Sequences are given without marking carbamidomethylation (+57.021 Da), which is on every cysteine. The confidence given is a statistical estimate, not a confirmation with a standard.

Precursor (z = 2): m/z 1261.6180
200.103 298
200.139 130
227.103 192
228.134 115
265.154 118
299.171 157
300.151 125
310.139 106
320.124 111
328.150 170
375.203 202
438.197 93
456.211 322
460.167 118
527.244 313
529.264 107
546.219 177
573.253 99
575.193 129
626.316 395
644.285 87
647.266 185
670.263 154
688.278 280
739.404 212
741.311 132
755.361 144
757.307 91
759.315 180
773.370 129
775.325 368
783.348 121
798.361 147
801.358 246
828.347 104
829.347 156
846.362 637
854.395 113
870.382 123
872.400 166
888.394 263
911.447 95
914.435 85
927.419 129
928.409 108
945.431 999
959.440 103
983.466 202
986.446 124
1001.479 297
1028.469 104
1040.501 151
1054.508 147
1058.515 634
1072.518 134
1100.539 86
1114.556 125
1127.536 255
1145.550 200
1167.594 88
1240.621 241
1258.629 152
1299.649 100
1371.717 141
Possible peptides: {"FGDPETQAVLSLLDDQTDLAQVF": "firm"}
Chemical formula: C112H172N26O40 | Monoisotopic mass: 2521.2224 Da | Mass error: -0.4 ppm | Bond coverage: 11 of 22 | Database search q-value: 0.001 | Species: Saccharomyces cerevisiae | Specificity: one end was not made by the enzyme
Labelled peaks: int. QA at 200.10; int. QV-CO at 200.14; int. PE at 227.10; int. QV at 228.13; y2+ at 265.15; int. QAV at 299.17; int. PET-H2O at 310.14; b3+ at 320.12; int. PET at 328.15; y3-H2O+ at 375.20; int. PETQ at 456.21; int. DDQT at 460.17; int. PETQA at 527.24; b5+ at 546.22; int. PETQAV at 626.32; b6+ at 647.27; b7-H2O+ at 757.31; b7+ at 775.33; b8-H2O+ at 828.35; b8+ at 846.36; b9-H2O+ at 927.42; b9-NH3+ at 928.41; b9+ at 945.43; b10-H2O+ at 1040.50; b10+ at 1058.52; b11-H2O+ at 1127.54; b11+ at 1145.55; b12-H2O+ at 1240.62; b12+ at 1258.63; b13+ at 1371.72

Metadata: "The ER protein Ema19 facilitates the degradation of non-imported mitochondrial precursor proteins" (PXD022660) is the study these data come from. Organisms in this study: Chlamydomonas reinhardtii and Saccharomyces cerevisiae. The study asks how the ER membrane protein Ema19 affects the fate of mitochondrial precursor proteins that fail to be imported in yeast. Conditions of this sample: material: cell lysate; medium: full medium with 2% glucose; extract: GFP-Trap co-immunoprecipitation, on-bead tryptic digest. The digestion used trypsin. Instrument of acquisition: Q Exactive HF. Note that fragments of known charge are reported as if singly charged.